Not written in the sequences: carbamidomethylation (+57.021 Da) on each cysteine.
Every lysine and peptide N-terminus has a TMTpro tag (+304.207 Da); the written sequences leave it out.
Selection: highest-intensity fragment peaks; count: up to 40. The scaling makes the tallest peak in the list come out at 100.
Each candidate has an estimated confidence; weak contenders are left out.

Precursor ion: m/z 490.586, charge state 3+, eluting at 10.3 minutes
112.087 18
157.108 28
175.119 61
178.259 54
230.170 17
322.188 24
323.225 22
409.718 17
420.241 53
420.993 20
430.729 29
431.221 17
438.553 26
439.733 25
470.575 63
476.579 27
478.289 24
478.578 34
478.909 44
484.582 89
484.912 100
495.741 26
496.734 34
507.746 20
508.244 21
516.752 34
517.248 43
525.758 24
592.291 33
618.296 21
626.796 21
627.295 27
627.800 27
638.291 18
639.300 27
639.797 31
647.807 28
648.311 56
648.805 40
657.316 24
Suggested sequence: DGDREDRFR
Probability correct: 99%
PTMs: only the fixed ones
Chemical formula: C54[13C]7H97N19[15N]2O21
Calculated monoisotopic mass: 1468.7343 Da
Matched intensity: 47%
Bond coverage: 5 of 8
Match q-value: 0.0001
Protein match: Eukaryotic translation initiation factor 3 subunit A (Eif3a, P23116)
Residues: 1193-1201
Protein's organism: Mus musculus
Observed mass: 1468.736 Da
Stretches of unproven order: G2-D3, R4-D6
Interpreted peaks: 484.912: p-NH3^3, 484.582: p-H2O^3, 175.119: y1, 420.241: b1, 517.248: y8-NH3^2, 516.752: y8-H2O^2, 496.734: b6^2, 592.291: b3, 430.729: y6-H2O^2, 157.108: y1-H2O, 439.733: y6^2, 322.188: y2, 478.289: y3, 525.758: y8^2, 112.087: imm(R-NH3), 431.221: y6-NH3^2

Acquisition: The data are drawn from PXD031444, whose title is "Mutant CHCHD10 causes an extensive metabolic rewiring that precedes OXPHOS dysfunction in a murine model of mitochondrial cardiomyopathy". Species sampled: Mus musculus. Conditions of this sample: material: heart. Protease: trypsin. Recorded with HCD fragmentation (instrument: Orbitrap Fusion Lumos).